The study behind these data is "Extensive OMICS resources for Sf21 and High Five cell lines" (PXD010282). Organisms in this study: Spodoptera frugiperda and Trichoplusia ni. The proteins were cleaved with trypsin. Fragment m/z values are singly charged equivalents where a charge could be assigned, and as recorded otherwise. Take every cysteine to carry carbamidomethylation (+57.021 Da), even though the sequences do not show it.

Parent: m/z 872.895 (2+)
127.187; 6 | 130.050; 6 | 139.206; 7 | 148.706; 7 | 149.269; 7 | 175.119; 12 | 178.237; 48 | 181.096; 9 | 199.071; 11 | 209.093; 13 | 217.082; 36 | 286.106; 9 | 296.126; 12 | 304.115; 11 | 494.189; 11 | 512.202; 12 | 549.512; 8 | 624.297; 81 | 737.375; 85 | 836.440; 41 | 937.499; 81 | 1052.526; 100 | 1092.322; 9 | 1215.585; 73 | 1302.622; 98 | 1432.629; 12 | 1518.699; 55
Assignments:
* 175.119 = y1
* 199.071 = internal SE-H2O
* 209.093 = b2-H2O
* 217.082 = internal SE
* 286.106 = internal SES-H2O
* 296.126 = b3-H2O
* 304.115 = internal SES
* 512.202 = b5-H2O
* 624.297 = y5
* 737.375 = y6
* 836.440 = y7
* 937.499 = y8
* 1052.526 = y9
* 1215.585 = y10
* 1302.622 = y11
* 1518.699 = y13
Candidate sequences:
1) EPSESYDTVLGFNMR	0.99
PTMs: none
Elemental formula: C75H113N19O27S
Monoisotopic mass: 1743.7774 Da
Share of listed intensity explained: 85%
Cleavages seen: 9 of 14
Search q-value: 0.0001
Order not fixed by the main ion series: E1-P2, S3-E4, G11-M14